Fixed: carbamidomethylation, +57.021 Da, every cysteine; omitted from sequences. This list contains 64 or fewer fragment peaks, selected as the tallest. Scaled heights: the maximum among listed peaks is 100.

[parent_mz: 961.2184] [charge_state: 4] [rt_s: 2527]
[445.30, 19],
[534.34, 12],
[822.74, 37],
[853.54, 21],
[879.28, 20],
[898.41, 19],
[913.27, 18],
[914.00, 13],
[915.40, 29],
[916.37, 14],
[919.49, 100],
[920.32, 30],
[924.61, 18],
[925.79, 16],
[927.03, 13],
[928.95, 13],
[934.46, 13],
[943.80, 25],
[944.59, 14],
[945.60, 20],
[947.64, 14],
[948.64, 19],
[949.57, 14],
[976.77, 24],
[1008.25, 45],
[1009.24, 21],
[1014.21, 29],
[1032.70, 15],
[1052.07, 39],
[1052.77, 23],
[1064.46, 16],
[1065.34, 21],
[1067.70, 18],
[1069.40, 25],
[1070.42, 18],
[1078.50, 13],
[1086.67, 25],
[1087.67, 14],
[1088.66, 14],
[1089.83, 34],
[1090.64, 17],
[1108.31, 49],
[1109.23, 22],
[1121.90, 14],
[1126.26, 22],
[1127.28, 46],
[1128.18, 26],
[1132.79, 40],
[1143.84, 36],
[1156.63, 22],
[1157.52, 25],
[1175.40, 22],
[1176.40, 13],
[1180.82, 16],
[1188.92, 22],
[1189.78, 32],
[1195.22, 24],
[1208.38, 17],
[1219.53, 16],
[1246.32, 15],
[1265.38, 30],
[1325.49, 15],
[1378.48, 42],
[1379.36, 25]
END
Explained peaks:
y14²⁺: 822.74
y17²⁺ +EEL: 1008.25
y18²⁺ +I: 1064.46
y19²⁺ +S: 1108.31
y20²⁺ +A: 1143.84
y21²⁺ +E: 1208.38
y22²⁺ +N: 1265.38
y24²⁺ +PE: 1378.48
y24³⁺: 919.49
y28³⁺: 1052.07
y29³⁺ +I: 1089.83
y30³⁺ +I: 1127.28
b8: 915.40
b10 +GN: 1086.67
b17²⁺: 914.00
b8-NH3: 898.41
b10-NH3: 1069.40
b8 M+1: 916.37
b10-NH3 M+1: 1070.42
b10 M+1: 1087.67
Proposed peptides:
1. CDGEIINIGNPENEASIEELGEM[+15.9949]LLASFEKHPLR picked at isotope +1: fairly confident, 85%
Mods: oxidation on M23
Calculated monoisotopic mass: 3839.8346 Da
Backbone bonds with an ion: 12 of 33
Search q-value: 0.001
Neutral mass: 3840.844 Da (M+1 peak)

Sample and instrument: Experimental condition: method: intact protein mass, micrOTOF II ESI-TOF. Enzyme used for proteolysis: trypsin. Fragmentation method: CID. Expect fragment mass errors of up to 0.5 m/z.